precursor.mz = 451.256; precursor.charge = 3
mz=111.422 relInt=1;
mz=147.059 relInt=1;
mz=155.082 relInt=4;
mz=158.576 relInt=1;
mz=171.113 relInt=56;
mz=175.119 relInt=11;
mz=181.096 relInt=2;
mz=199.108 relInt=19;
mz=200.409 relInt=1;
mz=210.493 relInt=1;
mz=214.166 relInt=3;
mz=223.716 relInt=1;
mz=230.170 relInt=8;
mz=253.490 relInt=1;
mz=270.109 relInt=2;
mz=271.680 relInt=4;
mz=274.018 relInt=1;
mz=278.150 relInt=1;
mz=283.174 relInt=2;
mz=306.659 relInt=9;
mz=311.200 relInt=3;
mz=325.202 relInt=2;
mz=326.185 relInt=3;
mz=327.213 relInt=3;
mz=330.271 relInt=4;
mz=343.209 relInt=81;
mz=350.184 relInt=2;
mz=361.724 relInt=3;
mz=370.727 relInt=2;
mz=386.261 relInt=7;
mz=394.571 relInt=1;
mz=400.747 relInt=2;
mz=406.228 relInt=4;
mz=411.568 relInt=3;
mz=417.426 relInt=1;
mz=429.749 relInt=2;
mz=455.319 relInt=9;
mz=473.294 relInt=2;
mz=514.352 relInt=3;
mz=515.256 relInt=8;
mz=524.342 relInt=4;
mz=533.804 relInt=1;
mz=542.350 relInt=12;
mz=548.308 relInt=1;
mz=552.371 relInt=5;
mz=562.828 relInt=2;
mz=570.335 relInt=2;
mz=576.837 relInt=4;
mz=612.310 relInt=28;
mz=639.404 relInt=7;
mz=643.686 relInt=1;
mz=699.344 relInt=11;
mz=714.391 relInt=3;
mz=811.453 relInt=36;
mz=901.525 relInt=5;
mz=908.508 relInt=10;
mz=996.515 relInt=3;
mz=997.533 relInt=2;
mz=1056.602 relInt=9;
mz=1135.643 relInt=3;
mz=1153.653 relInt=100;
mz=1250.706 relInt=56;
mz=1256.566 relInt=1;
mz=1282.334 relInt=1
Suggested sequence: TPPK[TMT6plex]SPGDPAR (0.99)
PTMs: a TMT 6/10/11-plex tag on K4 | Elemental formula: C56[13C]4H99N16[15N]O18 | Explained intensity: 84% | Cleavages seen: 8 of 10 | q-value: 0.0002 | Protein match: Tubulin polymerization-promoting protein (Tppp, Q7TQD2)
Fragment annotation:
155.08 → int(PG)
171.11 → a2
175.12 → y1
181.10 → b2-H2O
199.11 → b2
230.17 → tag ion
270.11 → int(PGD)
278.15 → b3-H2O
306.66 → y6 2+
326.19 → y3-NH3
327.21 → b4 2+
343.21 → y3
361.72 → b5-H2O 2+
370.73 → b5 2+
455.32 → int(PK[TMT6plex])
515.26 → y5
524.34 → int(PK[TMT6plex]S-H2O)
542.35 → int(PK[TMT6plex]S)
552.37 → int(PPK[TMT6plex])
612.31 → y6
639.40 → int(PPK[TMT6plex]S)
699.34 → y7
811.45 → int(PK[TMT6plex]SPGD)
1056.60 → y8
1135.64 → y9-H2O
1153.65 → y9
1250.71 → y10

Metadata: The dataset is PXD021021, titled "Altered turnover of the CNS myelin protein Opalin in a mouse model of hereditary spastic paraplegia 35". Organism of origin: Mus musculus. The sample: material: brain myelin; mixed conditions: wild type and FA2H knockout at 6, 13 and 17 months. Digestion was done with trypsin. Recorded on LTQ Orbitrap Velos. Processing: isotope clusters collapsed and converted to charge 1; other peaks left as measured.